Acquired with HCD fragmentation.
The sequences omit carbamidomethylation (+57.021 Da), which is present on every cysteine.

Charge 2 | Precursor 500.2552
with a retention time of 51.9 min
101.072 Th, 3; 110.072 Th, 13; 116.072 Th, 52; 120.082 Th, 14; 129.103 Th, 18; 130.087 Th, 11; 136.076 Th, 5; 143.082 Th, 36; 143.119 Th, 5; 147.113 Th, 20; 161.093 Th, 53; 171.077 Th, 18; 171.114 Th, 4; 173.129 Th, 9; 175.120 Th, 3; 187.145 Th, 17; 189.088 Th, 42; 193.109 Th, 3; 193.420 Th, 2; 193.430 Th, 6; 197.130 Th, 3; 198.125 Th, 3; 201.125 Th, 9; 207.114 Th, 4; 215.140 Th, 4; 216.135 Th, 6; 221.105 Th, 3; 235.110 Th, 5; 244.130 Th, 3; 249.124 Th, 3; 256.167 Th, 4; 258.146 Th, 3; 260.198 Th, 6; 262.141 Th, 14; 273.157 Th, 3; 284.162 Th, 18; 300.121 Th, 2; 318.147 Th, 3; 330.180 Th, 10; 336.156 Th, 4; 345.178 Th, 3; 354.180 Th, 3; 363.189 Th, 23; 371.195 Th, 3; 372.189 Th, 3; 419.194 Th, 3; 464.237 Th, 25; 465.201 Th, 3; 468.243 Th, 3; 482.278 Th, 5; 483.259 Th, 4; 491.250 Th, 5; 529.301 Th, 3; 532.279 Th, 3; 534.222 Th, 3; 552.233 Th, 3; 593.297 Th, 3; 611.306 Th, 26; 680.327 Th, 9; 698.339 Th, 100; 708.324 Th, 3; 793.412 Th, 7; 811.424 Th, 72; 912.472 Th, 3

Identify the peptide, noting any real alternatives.
1. STLSFTTDK 99%

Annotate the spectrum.
120.082	Imm-F
129.103	y1-H2O+
130.087	y1-NH3+
147.113	y1+
161.093	a2+
171.077	b2-H2O+
173.129	internal LS-CO
187.145	internal TL-CO
189.088	b2+
197.130	internal TL-H2O
201.125	internal LS
207.114	internal SF-CO
215.140	internal TL
235.110	internal SF
244.130	y2-H2O+
249.124	internal FT
262.141	y2+
284.162	b3-H2O+
318.147	internal SFT-H2O
336.156	internal SFT
345.178	y3-H2O+
363.189	y3+
371.195	b4-H2O+
464.237	y4+
465.201	internal FTTD
491.250	parent-H2O++
593.297	y5-H2O+
611.306	y5+
680.327	y6-H2O+
698.339	y6+
793.412	y7-H2O+
811.424	y7+
912.472	y8+

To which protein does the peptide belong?
Transmembrane protease serine 11E (TMPRSS11E, Q9UL52), residues 55 to 63.

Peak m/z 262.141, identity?
Identity of m/z 262.141: y2+ - the last 2 residues (DK), charge 1+.

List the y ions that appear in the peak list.
y1, y2, y3, y4, y5, y6, y7 and y8.